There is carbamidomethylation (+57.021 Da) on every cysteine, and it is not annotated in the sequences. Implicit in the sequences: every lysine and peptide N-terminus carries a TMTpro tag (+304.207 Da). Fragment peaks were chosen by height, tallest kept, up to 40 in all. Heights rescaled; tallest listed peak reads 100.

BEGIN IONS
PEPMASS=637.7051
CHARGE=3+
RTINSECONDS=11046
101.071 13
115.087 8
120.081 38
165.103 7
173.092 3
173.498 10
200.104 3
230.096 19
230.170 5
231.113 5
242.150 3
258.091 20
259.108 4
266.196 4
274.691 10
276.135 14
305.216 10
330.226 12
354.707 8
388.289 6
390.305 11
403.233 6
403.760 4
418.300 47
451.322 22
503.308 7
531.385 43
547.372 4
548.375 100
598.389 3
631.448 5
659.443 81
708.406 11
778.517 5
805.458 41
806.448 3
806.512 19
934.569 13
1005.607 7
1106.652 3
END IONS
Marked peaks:
- immonium Q, 101.071
- immonium F, 120.081
- AT internal, 173.092
- QA internal, 200.104
- PC-CO internal, 230.096
- IQ internal, 242.150
- PC internal, 258.091
- y2++, 274.691
- QF internal, 276.135
- intact tag, 305.216
- y3++, 354.707
- a1, 390.305
- y4++, 403.233
- b1, 418.300
- y1, 451.322
- b2, 531.385
- y2, 548.375
- a3, 631.448
- b3, 659.443
- y3, 708.406
- a4, 778.517
- y4, 805.458
- b4, 806.512
- b5, 934.569
- b6, 1005.607
- b7, 1106.652
Candidate: IIQFQATPCPK, very high
Calculated monoisotopic mass: 1910.0945 Da
Precursor error: -0.5 ppm
Explained intensity: 87%
Bond coverage: 10 of 10
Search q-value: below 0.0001
From protein: Recombining binding protein suppressor of hairless (Rbpj, P31266)
Protein positions: 331-341
Measured neutral mass: 1910.093 Da
Residues the ladder does not order: none

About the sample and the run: Derived from Mus musculus. The proteins had been digested by trypsin. The measurements used Orbitrap Fusion as the mass spectrometer and HCD for fragmentation.